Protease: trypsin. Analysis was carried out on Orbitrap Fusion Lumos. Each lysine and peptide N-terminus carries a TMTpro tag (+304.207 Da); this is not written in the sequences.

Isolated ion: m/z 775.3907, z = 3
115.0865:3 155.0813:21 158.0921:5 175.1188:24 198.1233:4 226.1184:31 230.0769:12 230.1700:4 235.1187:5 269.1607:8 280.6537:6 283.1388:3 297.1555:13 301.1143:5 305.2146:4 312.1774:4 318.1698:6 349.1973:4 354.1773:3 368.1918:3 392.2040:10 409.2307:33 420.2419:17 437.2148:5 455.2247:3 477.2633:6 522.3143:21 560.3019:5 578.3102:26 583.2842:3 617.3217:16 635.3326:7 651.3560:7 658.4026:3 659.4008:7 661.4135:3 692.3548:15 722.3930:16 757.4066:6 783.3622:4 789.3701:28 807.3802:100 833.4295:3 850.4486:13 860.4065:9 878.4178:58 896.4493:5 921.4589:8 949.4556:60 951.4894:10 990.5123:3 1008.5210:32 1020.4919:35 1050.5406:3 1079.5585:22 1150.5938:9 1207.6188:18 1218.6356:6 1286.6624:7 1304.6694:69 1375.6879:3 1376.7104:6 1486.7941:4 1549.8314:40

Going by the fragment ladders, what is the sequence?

Taking the precursor at m/z 775.3907 with its charge of 3+, we get a neutral mass of 2323.150 Da.

y ions, from the C-terminus, starting at water plus a proton (19.018):
y1 175.1188: +156.1010 = R
y2 312.1774: +137.0586 = H
y3 409.2307: +97.0533 = P
y4 522.3143: +113.0836 = L/I
y5 651.3560: +129.0417 = E
y6 722.3930: +71.0370 = A
y7 850.4486: +128.0556 = Q
y9 1008.5210: +158.0724 = possibly A + S, or G + T
y10 1079.5585: +71.0375 = A
y11 1150.5938: +71.0353 = A
y12 1207.6188: +57.0250 = G
y13 1304.6694: +97.0506 = P
Taking the last y ion from MH+ leaves 1019.49 = a gap, not read here

With a proton (1.007) as the starting point, the b ladder from the N-terminus reads:
b1 420.2419: +419.2346 = D with the terminal +304.21
b2 477.2633: +57.0214 = G
b3 578.3102: +101.0469 = T
b4 635.3326: +57.0224 = G
b5 692.3548: +57.0222 = G
b6 807.3802: +115.0254 = D
b7 878.4178: +71.0376 = A
b8 949.4556: +71.0378 = A
b9 1020.4919: +71.0363 = A

Putting the steps together: DGTGGDAAAPGAA(158.0724 Da)QAELPHR. This is not a full sequence. L = Leu or Ile.

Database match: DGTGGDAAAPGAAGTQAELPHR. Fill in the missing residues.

GT weighs 158.069, for the gap of 158.0724.
Total: 2323.148 Da calculated, 2323.150 Da from the precursor.

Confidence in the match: 0.99
Annotation: [(175.12, "y1"), (312.18, "y2"), (409.23, "y3"), (522.31, "y4"), (651.36, "y5"), (722.39, "y6"), (850.45, "y7"), (1008.52, "y9"), (1079.56, "y10"), (1150.59, "y11"), (1207.62, "y12"), (1304.67, "y13"), (420.24, "b1"), (477.26, "b2"), (578.31, "b3"), (635.33, "b4"), (692.35, "b5"), (807.38, "b6"), (878.42, "b7"), (949.46, "b8"), (1020.49, "b9"), (158.09, "y1-NH3"), (392.20, "y3-NH3"), (833.43, "y7-NH3"), (990.51, "y9-H2O"), (1286.66, "y13-H2O"), (560.30, "b3-H2O"), (617.32, "b4-H2O"), (789.37, "b6-H2O"), (860.41, "b7-H2O"), (921.46, "a8"), (155.08, "int(PG)"), (226.12, "int(APG)"), (230.08, "int(GGD)"), (235.12, "int(PH)"), (297.16, "int(AAPG)"), (301.11, "int(GGDA)"), (354.18, "int(PGAAG)"), (455.22, "int(PGAAGT)"), (305.21, "whole tag")]